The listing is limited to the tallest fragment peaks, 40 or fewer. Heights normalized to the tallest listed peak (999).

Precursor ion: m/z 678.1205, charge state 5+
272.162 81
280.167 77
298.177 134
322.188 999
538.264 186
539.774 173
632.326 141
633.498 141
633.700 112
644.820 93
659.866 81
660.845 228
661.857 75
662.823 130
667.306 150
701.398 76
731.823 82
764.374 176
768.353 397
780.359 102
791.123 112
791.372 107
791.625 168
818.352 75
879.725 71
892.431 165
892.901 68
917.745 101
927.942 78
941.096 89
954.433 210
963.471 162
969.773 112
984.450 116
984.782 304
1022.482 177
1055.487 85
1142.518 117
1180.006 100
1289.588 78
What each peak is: 322.188 y_2 +FR, 538.264 y_4 +TD, 667.306 y_5 +E, 768.353 y_6 +T, 954.433 y_7 +W, 1055.487 y_8 +T, 1142.518 y_9 +S, 1289.588 y_10 +F, 1180.006 y_20++, 917.745 y_24+++, 984.450 y_26+++ +SL, 892.901 b_18++, 272.162 int. SLA, 280.167 int. PLS-H2O, 298.177 int. PLS, 984.782 y_26+++ 13C
Sequences that fit:
- GPAPLSLALAHC(cam)DVAESGLVTFSTWTETDFR + a calcium ion in place of two protons (+37.947 Da) (site open) - 0.40
- something unlisted - 0.60

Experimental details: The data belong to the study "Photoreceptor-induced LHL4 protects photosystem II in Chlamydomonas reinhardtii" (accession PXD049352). This one is from Chlamydomonas reinhardtii. Proteins were subjected to digestion with trypsin. Tandem mass spectra were obtained on Orbitrap Exploris 480.